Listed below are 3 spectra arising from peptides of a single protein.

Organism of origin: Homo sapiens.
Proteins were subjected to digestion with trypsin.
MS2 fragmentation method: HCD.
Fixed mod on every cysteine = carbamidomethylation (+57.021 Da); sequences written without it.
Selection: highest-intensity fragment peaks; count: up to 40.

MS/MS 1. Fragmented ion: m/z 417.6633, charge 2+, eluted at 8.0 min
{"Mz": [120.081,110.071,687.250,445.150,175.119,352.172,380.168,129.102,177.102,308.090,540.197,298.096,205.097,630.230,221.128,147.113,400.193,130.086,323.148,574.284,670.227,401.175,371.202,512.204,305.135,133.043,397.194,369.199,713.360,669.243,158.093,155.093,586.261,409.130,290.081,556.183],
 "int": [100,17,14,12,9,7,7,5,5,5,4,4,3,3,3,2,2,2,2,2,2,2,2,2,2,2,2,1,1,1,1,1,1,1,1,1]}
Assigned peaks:
immonium H: 110.071
immonium F: 120.081
immonium C(cam): 133.043
a2: 177.102
b2: 205.097
y2-H2O: 290.081
internal-HC: 298.096
y2: 308.090
internal-GQH: 323.148
internal-GGQH: 380.168
y3: 445.150
y4-NH3: 556.183
y5: 630.230
y6: 687.250
Rank 1: FGGQHCE
Assignment confidence: strong, 95%

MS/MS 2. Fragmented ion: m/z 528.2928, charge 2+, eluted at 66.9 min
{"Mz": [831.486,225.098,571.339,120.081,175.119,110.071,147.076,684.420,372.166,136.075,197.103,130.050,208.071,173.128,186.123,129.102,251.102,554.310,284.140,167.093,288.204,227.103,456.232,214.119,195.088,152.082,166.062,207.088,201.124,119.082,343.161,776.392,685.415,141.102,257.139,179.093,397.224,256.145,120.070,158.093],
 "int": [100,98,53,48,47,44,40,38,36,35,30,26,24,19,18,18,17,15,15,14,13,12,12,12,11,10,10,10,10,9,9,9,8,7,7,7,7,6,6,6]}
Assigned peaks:
immonium H: 110.071
immonium F: 120.081
y1-NH3: 158.093
y1: 175.119
a2: 197.103
b2-H2O: 207.088
b2: 225.098
internal-PW-CO: 256.145
internal-PW: 284.140
y2: 288.204
b3: 372.166
internal-LPW: 397.224
y4-NH3: 554.310
y4: 571.339
y5: 684.420
y6: 831.486
Rank 1: SHFLPWIR
Assignment confidence: very strong, 99%

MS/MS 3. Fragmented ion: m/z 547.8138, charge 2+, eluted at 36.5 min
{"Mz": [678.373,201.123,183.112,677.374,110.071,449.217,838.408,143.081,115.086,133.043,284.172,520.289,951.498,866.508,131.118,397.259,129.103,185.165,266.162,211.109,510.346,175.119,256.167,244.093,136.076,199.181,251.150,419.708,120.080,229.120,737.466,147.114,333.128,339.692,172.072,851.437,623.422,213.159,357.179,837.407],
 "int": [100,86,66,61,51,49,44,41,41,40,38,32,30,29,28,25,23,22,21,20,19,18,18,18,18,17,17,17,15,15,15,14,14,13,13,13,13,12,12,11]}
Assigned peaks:
immonium H: 110.071
y1-H2O: 129.103
y1: 147.114
a2: 201.123
b2-H2O: 211.109
b2: 229.120
y2-H2O: 266.162
y2: 284.172
internal-ENL: 357.179
y3: 397.259
y4: 510.346
y5: 623.422
y6: 737.466
y7: 866.508
Rank 1: EVENLILHK
Assignment confidence: very strong, 99%

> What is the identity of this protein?
Urokinase-type plasminogen activator (PLAU, P00749).

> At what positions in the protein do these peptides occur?
FGGQHCE (57-63), EVENLILHK (255-263), SHFLPWIR (413-420).

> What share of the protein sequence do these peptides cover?
24 of the 431 residues, or 6%.